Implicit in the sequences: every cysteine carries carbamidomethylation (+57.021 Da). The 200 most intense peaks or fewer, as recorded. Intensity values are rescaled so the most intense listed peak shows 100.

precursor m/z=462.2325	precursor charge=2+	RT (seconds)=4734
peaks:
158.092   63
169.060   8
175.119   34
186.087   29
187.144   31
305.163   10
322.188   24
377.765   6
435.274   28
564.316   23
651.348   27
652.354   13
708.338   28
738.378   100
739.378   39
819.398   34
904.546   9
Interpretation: NASSELFR (prob. 0.99)
Precursor error: -0.4 ppm
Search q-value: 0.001
Assignments: a2 158.09 | b2-NH3 169.06 | y1 175.12 | b2 186.09 | y2-NH3 305.16 | y2 322.19 | y3 435.27 | y4 564.32 | y5 651.35 | y5 M+1 652.35 | y6 738.38 | y6 M+1 739.38

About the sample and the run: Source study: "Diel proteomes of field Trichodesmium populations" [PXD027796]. The sample: organism: Trichodesmium; material: colonies of mixed morphology; setting: open ocean surface, subtropical Atlantic; extract: SDS protein extract, tryptic digest. Proteins were cut into peptides with trypsin. Run on Q Exactive HF.